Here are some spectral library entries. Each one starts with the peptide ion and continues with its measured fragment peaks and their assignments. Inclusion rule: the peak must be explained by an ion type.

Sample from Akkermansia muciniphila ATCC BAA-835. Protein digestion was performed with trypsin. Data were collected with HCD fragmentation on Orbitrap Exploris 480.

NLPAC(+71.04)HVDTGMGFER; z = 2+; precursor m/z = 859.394
110.071 2 imm. H
141.102 3 int(PA-28)
169.097 4 int(PA)
175.119 7 y1
200.139 32 a2
228.134 9 b2
304.163 1 y2
312.112 3 int(C(+71.04)H)
325.187 5 b3
343.144 12 int(PAC(+71.04))
396.225 1 b4
452.207 4 b8-18^2
480.203 7 int(PAC(+71.04)H)
508.252 4 y4
570.268 1 b5
574.762 7 y10^2
579.272 6 int(PAC(+71.04)HV)
639.295 1 y5
653.269 2 y11-17^2
661.785 14 y11^2
679.330 1 a6
694.298 5 int(PAC(+71.04)HVD)
696.313 7 y6
697.306 7 y12^2
707.328 4 b6
736.826 3 y13-18^2
737.324 5 y13-17^2
745.830 93 y13^2
746.330 100 y13^2 M+1
797.361 19 y7
802.371 6 y14^2
802.873 8 y14^2 M+1
806.396 3 b7
850.391 2 precursor-18^2
850.873 7 precursor-17^2
851.374 8 precursor-17^2 M+1
912.388 24 y8
921.423 2 b8
1011.457 22 y9
1148.515 22 y10
1322.561 9 y11
1393.607 5 y12
1490.653 19 y13
Est. probability: 0.90